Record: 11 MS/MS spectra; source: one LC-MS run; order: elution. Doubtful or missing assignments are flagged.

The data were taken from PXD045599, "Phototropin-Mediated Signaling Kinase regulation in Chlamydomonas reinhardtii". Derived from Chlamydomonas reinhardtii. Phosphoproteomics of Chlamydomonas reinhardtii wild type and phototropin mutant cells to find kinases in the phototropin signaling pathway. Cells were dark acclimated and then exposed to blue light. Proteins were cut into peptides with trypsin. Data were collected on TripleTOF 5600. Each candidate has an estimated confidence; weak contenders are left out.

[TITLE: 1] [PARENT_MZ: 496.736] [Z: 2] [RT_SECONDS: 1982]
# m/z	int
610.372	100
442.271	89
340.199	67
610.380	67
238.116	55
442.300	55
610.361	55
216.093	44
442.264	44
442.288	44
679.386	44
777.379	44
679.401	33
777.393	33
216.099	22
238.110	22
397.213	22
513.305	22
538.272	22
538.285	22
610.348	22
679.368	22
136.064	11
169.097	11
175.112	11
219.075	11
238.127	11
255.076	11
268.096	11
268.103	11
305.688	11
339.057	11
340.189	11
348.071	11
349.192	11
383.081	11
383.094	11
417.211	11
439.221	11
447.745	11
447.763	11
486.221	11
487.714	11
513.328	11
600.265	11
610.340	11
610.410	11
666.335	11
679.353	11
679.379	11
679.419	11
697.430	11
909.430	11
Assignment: TNS(ph)PAPVAR
Estimated probability: 0.99
Other candidates: nothing close
Elemental formula: C38H66N13O16P | Monoisotopic mass: 991.4488 Da | Explained intensity: 34% | Precursor neutral mass: 991.457 Da
Peak identities:
- 216.10: b2
- 305.69: y6++
- 340.20: y7-H3PO4++
- 383.09: b3
- 397.21: y8-H3PO4++
- 442.27: y4
- 447.75: parent-H3PO4++
- 513.31: y5
- 610.37: y6
- 679.39: y7-H3PO4
- 777.38: y7

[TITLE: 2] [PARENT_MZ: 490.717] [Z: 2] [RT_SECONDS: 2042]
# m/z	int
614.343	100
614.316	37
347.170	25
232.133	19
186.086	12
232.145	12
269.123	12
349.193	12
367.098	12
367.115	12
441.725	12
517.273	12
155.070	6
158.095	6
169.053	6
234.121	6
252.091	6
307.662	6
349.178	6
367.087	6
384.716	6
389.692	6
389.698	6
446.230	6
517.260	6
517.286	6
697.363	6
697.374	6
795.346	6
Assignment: NAT(ph)PAVDGR
Estimated probability: 0.99
Other candidates: nothing close
Elemental formula: C36H62N13O17P | Monoisotopic mass: 979.4124 Da | Explained intensity: 45% | Precursor neutral mass: 979.419 Da
Peak identities:
- 158.10: a2
- 186.09: b2
- 232.15: y2
- 269.12: b3-H3PO4
- 307.66: y6++
- 347.17: y3
- 349.18: y7-H3PO4++
- 367.10: b3
- 441.73: parent-H3PO4++
- 446.23: y4
- 517.27: y5
- 614.32: y6
- 697.36: y7-H3PO4
- 795.35: y7

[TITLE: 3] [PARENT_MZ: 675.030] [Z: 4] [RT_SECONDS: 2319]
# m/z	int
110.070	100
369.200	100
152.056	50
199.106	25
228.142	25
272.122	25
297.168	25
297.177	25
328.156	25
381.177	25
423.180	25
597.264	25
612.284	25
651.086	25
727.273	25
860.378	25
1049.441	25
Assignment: RAS(ph)GAGDFDGEHPAEAAGGHDGADHGR
Estimated probability: 0.60
Other candidates: nothing close
Precursor neutral mass: 2696.091 Da
Peak identities:
- 110.07: immonium H
- 228.14: b2
- 272.12: int. AEA
- 297.17: b3-H3PO4
- 369.20: y3
- 597.26: b7-H3PO4
- 612.28: y6
- 1049.44: y11

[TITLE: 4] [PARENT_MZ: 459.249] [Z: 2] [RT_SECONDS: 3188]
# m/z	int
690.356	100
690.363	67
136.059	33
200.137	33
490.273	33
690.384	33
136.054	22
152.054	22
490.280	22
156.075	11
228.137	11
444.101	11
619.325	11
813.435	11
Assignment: NIAEFPAR
Estimated probability: 0.90
Other candidates: nothing close
Elemental formula: C41H64N12O12 | Monoisotopic mass: 916.4767 Da | Explained intensity: 42% | Precursor neutral mass: 916.483 Da
Peak identities:
- 200.14: a2
- 228.14: b2
- 490.28: y4
- 619.33: y5
- 690.36: y6

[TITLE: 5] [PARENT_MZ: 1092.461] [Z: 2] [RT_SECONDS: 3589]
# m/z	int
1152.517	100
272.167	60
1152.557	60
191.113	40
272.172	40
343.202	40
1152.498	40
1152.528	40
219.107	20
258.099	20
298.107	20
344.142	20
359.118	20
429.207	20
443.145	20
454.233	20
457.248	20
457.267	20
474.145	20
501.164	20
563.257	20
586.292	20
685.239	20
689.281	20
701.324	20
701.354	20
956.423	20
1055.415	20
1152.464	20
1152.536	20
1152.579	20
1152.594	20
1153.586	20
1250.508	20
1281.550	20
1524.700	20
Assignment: AFIDDDGAEPVAS(ph)DDENAPR
Estimated probability: 0.90
Other candidates: nothing close
Elemental formula: C87H131N24O40P | Monoisotopic mass: 2182.8692 Da | Explained intensity: 33% | Precursor neutral mass: 2182.907 Da
Peak identities:
- 272.17: y2
- 343.20: y3
- 344.14: int. IDD
- 359.12: int. DEN
- 429.21: b4-H2O
- 457.25: y4
- 474.15: int. DDEN
- 586.29: y5
- 701.32: y6
- 956.42: y9-H3PO4
- 1152.53: y11-H3PO4
- 1250.51: y11
- 1281.55: y12-H3PO4

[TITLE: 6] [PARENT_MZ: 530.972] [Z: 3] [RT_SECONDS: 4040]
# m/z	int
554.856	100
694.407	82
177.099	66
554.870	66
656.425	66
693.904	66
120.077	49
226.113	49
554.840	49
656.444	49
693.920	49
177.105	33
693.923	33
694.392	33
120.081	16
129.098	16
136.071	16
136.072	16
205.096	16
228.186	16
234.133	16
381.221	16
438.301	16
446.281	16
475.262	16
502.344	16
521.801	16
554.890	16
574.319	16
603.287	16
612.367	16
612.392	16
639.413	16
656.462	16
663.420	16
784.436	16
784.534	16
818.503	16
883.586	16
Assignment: GFYDPQVKPIVLSK
Estimated probability: 0.90
Other candidates: nothing close
Elemental formula: C76H119N17O20 | Monoisotopic mass: 1589.8817 Da | Explained intensity: 32% | Precursor neutral mass: 1589.894 Da
Peak identities:
- 120.08: immonium F
- 177.11: a2
- 205.10: b2
- 554.86: y10++
- 612.37: y11++
- 639.41: y6-NH3
- 656.43: y6
- 663.42: int. PQVKPI
- 693.90: y12++
- 784.53: y7
- 883.59: y8

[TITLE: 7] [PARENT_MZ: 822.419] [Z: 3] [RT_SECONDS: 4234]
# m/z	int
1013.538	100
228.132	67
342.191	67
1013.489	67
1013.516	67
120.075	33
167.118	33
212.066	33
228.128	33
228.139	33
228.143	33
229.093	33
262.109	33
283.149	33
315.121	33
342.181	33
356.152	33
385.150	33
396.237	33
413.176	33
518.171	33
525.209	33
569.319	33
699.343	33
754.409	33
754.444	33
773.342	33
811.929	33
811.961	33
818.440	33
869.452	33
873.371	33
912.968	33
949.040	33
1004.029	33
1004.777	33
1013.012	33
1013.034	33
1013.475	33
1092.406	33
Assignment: LNNVEASDDQLEPEELAGLRPR
Estimated probability: 0.90
Other candidates: nothing close
Elemental formula: C103H169N31O39 | Monoisotopic mass: 2464.2194 Da | Explained intensity: 20% | Precursor neutral mass: 2464.235 Da
Peak identities:
- 228.13: b2
- 342.18: b3
- 569.32: y10++
- 754.41: y13++
- 811.93: y14++
- 869.45: y15++
- 912.97: y16++
- 1013.01: y18++

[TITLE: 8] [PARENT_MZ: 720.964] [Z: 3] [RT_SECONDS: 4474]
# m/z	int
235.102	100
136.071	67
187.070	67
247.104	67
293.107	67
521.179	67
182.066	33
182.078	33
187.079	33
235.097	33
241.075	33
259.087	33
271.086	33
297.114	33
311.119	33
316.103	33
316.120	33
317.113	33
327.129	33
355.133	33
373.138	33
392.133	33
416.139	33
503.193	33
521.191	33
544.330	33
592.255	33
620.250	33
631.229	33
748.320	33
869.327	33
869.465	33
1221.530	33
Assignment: DFEEVGAESAEGAGEGEGEEY
Estimated probability: 0.90
Other candidates: nothing close
Elemental formula: C89H125N21O42 | Monoisotopic mass: 2159.8291 Da | Explained intensity: 15% | Precursor neutral mass: 2159.870 Da
Peak identities:
- 182.08: y1
- 311.12: y2
- 521.19: b4
- 620.25: b5
- 748.32: b7
- 869.33: y8

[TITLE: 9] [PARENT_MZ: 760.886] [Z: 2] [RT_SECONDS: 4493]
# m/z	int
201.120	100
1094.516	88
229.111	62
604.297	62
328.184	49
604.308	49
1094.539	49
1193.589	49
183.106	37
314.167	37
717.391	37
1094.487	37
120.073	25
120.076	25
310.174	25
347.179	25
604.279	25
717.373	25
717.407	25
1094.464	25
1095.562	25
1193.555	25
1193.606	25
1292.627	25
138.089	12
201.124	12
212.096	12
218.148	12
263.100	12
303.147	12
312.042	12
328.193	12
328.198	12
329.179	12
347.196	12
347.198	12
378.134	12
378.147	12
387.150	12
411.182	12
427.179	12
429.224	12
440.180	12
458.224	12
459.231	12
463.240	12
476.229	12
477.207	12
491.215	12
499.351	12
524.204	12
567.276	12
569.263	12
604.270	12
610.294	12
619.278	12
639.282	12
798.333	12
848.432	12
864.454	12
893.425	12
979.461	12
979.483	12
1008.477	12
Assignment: EVVVDDFLGAEEAK
Estimated probability: 0.99
Other candidates: nothing close
Elemental formula: C67H105N15O25 | Monoisotopic mass: 1519.7406 Da | Explained intensity: 28% | Precursor neutral mass: 1519.757 Da
Peak identities:
- 201.12: a2
- 218.15: y2
- 310.17: b3-H2O
- 314.17: int. VVD
- 328.18: b3
- 329.18: y3-H2O
- 347.20: y3
- 387.15: int. GAEE
- 458.22: y4-H2O
- 476.23: y4
- 604.30: y6
- 639.28: b6-H2O
- 717.37: y7
- 864.45: y8
- 979.48: y9
- 1094.49: y10
- 1193.56: y11
- 1292.63: y12

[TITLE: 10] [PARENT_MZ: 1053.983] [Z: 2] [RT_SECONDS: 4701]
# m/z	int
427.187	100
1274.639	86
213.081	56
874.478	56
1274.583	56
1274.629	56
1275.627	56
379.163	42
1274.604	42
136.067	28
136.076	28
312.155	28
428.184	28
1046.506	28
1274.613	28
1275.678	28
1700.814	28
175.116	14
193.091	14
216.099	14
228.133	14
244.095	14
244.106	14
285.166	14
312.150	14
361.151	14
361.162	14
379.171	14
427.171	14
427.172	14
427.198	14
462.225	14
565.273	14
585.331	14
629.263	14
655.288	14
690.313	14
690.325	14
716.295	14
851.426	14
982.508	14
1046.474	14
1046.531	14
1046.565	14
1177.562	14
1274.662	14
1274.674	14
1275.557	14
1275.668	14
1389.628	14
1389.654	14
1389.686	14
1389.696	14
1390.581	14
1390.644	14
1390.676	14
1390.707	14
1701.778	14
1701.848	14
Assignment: EGGYPDVDPMGDLNTELER
Estimated probability: 0.90
Other candidates: nothing close
Elemental formula: C88H135N23O35S | Monoisotopic mass: 2105.9212 Da | Explained intensity: 16% | Precursor neutral mass: 2105.951 Da
Peak identities:
- 136.08: immonium Y
- 175.12: y1
- 216.10: a3
- 244.10: b3
- 874.48: y7
- 1046.51: y9
- 1177.56: y10
- 1274.60: y11
- 1389.63: y12

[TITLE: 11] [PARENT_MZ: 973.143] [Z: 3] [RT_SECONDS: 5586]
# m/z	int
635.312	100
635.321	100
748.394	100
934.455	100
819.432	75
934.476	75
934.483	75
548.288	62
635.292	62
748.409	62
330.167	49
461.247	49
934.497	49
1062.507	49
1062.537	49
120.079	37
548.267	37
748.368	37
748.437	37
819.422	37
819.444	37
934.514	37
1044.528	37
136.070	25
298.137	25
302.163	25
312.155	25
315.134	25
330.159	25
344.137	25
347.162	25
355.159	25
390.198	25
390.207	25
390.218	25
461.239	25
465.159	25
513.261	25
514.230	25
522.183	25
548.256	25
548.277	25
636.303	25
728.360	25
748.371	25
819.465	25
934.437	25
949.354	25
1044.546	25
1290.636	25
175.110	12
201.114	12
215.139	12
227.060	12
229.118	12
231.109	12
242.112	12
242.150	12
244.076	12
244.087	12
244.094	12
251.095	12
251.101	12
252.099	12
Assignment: LTDLDSTLSGFAGADYDLQDALSSATNR
Estimated probability: 0.90
Other candidates: nothing close
Elemental formula: C123H193N33O49 | Monoisotopic mass: 2916.3625 Da | Explained intensity: 32% | Precursor neutral mass: 2916.407 Da
Peak identities:
- 120.08: immonium F
- 215.14: b2
- 244.09: int. GAD
- 312.16: b3-H2O
- 330.17: b3
- 390.21: y3
- 461.25: y4
- 465.16: int. ADYD
- 548.28: y5
- 635.31: y6
- 748.39: y7
- 819.43: y8
- 934.46: y9
- 1062.51: y10
- 1290.64: y12